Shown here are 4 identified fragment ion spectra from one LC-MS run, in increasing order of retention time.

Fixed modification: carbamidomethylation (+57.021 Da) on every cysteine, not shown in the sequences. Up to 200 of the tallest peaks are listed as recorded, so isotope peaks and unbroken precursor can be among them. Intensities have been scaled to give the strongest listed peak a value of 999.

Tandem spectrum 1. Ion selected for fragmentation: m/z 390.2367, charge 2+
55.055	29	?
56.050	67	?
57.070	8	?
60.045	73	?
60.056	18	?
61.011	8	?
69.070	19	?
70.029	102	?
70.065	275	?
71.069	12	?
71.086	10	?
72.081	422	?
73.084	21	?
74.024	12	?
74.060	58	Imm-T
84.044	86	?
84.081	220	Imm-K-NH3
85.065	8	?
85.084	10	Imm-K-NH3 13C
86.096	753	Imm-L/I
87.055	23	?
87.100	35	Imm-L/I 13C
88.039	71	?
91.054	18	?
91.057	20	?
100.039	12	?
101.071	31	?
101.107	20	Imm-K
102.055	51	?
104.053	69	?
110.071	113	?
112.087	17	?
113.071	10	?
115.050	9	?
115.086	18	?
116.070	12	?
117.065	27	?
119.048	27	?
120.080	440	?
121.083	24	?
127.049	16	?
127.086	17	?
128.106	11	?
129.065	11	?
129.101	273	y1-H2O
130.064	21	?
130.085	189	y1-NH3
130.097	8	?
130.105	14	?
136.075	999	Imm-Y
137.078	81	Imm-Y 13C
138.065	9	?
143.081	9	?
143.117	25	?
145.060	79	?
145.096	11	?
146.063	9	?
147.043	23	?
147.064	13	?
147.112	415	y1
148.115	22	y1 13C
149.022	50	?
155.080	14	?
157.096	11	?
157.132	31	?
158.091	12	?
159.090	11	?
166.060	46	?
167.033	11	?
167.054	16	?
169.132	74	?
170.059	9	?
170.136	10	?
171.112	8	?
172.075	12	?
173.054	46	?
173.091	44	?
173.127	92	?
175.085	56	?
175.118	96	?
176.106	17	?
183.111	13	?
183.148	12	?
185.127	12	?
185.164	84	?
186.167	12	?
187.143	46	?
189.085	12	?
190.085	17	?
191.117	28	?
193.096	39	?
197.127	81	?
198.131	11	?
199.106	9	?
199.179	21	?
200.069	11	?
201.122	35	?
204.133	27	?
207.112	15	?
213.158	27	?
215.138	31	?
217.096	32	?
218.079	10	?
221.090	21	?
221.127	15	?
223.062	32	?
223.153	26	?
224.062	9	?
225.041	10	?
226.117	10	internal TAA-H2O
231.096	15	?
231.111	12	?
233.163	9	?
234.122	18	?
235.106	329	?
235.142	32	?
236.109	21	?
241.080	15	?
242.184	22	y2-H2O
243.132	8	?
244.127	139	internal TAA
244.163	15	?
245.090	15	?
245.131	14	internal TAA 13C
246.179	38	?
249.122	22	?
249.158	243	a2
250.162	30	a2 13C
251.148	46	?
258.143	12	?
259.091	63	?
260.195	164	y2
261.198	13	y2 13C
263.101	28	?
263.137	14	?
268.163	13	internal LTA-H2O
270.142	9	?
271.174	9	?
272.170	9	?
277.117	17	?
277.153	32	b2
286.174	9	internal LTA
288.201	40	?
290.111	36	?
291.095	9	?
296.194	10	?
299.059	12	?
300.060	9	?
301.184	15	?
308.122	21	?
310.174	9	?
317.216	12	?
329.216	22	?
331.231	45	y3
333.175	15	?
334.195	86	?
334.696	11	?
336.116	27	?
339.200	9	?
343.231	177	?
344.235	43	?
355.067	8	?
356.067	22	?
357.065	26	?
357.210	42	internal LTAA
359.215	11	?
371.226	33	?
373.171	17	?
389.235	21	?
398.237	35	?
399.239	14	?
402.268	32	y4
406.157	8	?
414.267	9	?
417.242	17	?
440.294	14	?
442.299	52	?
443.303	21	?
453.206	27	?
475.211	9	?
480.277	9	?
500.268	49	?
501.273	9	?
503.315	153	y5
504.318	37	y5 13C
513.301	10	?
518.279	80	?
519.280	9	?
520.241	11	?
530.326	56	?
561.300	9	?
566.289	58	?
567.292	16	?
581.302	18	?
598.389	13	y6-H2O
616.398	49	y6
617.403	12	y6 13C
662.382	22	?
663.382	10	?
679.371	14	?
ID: YLTAALK - very high, 99%

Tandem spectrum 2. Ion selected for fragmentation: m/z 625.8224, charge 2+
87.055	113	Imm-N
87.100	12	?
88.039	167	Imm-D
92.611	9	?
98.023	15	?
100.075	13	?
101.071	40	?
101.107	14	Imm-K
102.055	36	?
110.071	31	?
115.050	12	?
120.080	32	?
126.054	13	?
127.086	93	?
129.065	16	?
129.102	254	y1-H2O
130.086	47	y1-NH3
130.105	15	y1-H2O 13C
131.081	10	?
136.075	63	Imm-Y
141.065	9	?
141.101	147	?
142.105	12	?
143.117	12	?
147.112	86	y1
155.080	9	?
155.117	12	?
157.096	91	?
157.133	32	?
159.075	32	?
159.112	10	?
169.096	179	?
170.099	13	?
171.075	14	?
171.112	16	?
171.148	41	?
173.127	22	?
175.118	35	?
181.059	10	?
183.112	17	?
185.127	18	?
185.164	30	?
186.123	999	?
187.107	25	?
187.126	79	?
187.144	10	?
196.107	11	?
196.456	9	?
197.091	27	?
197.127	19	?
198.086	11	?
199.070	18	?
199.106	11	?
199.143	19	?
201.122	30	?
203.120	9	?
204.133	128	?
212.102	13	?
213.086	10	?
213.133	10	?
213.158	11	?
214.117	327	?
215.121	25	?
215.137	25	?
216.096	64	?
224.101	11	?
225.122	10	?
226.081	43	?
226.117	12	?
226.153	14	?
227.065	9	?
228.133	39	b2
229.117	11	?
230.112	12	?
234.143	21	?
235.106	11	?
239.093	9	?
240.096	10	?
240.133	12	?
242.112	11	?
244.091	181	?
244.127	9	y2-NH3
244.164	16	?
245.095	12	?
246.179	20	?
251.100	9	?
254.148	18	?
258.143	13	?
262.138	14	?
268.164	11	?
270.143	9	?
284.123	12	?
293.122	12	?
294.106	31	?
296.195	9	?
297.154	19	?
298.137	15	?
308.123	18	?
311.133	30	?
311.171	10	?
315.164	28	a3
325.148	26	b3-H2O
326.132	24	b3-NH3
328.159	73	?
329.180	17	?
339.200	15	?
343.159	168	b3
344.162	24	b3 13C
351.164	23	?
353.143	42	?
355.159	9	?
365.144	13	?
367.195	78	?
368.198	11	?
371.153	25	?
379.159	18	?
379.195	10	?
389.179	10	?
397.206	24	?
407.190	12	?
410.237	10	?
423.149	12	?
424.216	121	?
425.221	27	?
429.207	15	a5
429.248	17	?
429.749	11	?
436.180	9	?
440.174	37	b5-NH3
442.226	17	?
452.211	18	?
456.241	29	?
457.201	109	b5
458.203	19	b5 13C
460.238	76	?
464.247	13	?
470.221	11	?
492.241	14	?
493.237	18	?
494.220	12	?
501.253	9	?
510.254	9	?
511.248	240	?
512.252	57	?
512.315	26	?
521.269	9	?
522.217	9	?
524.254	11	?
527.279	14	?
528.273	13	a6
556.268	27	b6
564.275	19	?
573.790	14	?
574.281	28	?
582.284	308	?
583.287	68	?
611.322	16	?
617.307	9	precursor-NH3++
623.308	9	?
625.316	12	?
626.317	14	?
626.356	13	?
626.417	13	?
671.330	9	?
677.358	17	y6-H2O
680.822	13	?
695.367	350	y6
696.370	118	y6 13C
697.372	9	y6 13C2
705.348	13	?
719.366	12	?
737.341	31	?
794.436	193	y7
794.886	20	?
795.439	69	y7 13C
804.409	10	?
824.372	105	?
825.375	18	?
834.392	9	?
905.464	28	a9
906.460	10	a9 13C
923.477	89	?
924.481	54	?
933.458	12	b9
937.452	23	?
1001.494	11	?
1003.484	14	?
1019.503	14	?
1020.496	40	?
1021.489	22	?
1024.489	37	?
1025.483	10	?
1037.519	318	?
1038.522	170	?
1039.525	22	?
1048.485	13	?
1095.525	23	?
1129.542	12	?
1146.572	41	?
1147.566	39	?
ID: INDGGVYITGNK - high, 85%; INDGGVIYTGNK - very low, 5%

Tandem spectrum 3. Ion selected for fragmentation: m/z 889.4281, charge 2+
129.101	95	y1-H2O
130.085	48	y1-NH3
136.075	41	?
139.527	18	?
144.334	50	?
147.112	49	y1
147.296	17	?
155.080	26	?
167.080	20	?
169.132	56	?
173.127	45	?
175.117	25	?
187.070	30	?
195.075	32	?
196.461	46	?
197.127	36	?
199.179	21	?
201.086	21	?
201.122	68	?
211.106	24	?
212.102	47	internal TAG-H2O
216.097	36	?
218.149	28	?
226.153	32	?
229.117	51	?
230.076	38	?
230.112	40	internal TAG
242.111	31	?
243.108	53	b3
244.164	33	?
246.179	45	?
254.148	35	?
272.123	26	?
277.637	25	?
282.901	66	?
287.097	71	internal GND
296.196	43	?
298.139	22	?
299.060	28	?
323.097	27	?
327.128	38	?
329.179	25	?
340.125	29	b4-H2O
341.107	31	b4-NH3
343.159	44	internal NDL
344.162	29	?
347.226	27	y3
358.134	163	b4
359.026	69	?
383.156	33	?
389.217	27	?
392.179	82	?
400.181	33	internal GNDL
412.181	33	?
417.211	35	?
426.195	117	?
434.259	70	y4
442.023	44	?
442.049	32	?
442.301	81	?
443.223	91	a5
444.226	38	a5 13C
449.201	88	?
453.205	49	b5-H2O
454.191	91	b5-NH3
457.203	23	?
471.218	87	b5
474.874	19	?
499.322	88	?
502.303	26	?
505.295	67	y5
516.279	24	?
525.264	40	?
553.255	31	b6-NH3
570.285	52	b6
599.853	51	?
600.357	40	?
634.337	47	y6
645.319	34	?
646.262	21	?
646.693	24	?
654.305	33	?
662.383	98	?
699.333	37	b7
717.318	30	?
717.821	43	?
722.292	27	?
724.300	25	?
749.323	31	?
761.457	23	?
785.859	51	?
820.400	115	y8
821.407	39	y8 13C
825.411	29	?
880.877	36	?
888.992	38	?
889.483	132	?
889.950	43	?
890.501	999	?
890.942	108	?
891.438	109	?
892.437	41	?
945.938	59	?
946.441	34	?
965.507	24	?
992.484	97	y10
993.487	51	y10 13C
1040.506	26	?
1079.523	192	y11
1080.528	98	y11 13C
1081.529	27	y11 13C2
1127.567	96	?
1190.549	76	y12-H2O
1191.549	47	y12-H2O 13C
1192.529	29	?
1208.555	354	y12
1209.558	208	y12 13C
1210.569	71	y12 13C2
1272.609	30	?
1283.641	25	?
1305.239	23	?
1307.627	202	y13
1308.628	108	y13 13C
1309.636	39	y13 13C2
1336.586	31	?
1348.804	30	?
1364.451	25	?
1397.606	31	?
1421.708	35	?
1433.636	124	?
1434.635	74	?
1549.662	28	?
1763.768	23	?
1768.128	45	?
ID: AGNDLVESTAGEEASSLK - very high, 99%

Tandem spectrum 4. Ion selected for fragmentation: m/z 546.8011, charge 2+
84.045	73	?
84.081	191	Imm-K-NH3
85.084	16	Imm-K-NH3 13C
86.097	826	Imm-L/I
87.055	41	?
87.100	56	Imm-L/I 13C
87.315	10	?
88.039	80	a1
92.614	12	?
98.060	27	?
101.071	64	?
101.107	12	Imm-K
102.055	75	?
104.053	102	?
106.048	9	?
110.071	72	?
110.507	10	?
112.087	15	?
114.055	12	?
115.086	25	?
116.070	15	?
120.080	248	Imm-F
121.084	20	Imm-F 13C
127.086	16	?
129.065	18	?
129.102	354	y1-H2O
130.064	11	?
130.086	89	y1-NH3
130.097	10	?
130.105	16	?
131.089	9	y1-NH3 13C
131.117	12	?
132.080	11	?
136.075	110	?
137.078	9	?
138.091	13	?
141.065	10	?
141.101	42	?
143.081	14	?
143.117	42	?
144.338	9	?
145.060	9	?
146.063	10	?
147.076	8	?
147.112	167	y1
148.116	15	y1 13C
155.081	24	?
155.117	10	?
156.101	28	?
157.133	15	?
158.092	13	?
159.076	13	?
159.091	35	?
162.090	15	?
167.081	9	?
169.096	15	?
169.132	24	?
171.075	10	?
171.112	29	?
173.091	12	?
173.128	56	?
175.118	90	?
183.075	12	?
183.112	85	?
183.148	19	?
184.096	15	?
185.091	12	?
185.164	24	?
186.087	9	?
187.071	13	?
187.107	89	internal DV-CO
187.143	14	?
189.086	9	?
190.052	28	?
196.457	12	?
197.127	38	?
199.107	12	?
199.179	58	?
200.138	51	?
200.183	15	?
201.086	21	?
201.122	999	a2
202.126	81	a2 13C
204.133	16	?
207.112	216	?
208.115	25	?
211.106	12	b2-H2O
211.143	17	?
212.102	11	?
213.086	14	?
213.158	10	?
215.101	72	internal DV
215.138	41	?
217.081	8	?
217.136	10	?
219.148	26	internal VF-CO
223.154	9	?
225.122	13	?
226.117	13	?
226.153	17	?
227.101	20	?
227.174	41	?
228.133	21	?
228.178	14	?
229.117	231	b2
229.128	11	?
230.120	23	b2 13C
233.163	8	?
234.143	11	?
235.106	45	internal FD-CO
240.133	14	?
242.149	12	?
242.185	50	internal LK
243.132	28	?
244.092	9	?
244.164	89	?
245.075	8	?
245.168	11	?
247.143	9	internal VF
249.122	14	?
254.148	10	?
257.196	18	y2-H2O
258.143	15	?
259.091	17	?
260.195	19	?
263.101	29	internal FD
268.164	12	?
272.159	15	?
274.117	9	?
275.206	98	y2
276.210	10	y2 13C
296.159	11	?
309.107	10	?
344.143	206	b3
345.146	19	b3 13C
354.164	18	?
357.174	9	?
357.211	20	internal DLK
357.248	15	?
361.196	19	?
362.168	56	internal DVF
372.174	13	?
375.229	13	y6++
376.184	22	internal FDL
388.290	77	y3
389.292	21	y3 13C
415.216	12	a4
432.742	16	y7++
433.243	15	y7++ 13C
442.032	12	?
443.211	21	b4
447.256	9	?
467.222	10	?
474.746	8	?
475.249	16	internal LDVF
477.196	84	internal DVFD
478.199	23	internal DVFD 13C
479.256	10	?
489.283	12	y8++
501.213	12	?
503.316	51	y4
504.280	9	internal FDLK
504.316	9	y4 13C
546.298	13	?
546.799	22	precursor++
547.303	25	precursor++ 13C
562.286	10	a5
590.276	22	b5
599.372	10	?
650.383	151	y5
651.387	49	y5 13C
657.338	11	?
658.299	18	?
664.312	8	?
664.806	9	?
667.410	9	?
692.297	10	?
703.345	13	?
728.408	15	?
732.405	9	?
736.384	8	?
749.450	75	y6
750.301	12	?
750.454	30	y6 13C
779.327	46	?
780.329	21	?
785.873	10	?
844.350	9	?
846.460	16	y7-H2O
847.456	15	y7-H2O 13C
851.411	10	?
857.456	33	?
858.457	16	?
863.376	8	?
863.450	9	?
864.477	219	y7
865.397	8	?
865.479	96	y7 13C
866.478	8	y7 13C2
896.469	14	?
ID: DLDVFDLKK - very high, 99%

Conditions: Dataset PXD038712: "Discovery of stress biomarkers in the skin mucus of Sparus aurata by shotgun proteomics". Species: Sparus aurata. Sample details: material: skin mucus; treatment: hypoxia. Digestion protease: trypsin. Which instrument? Q Exactive.